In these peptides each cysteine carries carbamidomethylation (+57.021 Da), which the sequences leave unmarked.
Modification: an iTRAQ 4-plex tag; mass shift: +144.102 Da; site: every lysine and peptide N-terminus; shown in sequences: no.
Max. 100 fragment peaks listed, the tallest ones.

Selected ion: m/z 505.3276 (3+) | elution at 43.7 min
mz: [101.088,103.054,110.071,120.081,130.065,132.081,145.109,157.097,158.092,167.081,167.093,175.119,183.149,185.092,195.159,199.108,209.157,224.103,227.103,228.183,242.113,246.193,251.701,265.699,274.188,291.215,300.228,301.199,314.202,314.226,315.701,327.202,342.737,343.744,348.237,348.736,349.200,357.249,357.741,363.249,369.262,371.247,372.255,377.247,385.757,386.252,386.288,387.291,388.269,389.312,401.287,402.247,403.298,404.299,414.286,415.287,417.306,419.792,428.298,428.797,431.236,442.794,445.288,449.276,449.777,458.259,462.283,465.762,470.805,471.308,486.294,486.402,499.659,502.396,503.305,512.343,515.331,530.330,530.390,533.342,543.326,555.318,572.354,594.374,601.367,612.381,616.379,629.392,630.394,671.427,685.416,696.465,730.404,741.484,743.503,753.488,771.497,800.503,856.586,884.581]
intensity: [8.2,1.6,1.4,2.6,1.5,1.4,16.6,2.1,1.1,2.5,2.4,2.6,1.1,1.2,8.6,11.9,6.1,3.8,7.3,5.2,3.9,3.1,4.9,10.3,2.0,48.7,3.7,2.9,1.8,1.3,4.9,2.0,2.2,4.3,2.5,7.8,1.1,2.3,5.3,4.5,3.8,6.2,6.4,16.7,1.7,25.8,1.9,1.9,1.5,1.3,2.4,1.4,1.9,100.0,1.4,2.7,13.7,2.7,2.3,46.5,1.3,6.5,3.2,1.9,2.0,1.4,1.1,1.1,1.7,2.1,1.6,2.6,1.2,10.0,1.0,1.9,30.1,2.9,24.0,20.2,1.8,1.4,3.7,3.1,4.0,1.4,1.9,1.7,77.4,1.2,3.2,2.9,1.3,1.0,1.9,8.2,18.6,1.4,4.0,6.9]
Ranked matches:
1. KIPSGLPELK | firm
PTMs: only the fixed ones
Molecular formula: C62[13C]9H124N15[15N]3O17
Precursor error: +0.3 ppm
Backbone bonds with an ion: 9 of 9
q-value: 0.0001
Protein: Asporin (ASPN, Q9BXN1)
Protein positions: 303-312
Organism: Homo sapiens
Measured neutral mass: 1512.961 Da
Identified fragments: 145.109 (tag ion); 157.097 (int. PS-CO); 167.081 (int. PS-H2O); 185.092 (int. PS); 199.108 (int. PE-CO); 209.157 (b1^2+); 224.103 (int. PSG-H2O); 227.103 (int. PE); 242.113 (int. PSG); 265.699 (b2^2+); 274.188 (y1-NH3); 291.215 (y1); 314.226 (b3^2+); 315.701 (y4^2+); 348.736 (b4-H2O^2+); 357.741 (b4^2+); 377.247 (b5-H2O^2+); 386.252 (b5^2+); 386.288 (y2-H2O); 389.312 (a1); 404.299 (y2); 417.306 (b1); 442.794 (b6^2+); 502.396 (a2); 515.331 (y3-H2O); 530.390 (b2); 533.342 (y3); 612.381 (b9^2+); 630.394 (y4); 696.465 (b4-H2O); 743.503 (a5); 753.488 (b5-H2O); 771.497 (b5); 800.503 (y6); 856.586 (a6); 884.581 (b6)

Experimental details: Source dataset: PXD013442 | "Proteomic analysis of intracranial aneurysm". This sample is of Homo sapiens origin. Experimental condition: material: brain vessel tissue; groups in itraq mix: control and three intracranial aneurysm subgroups (pooled). Peptides were generated by digestion with trypsin. The instrument in this experiment was LTQ Orbitrap; ions were fragmented by HCD.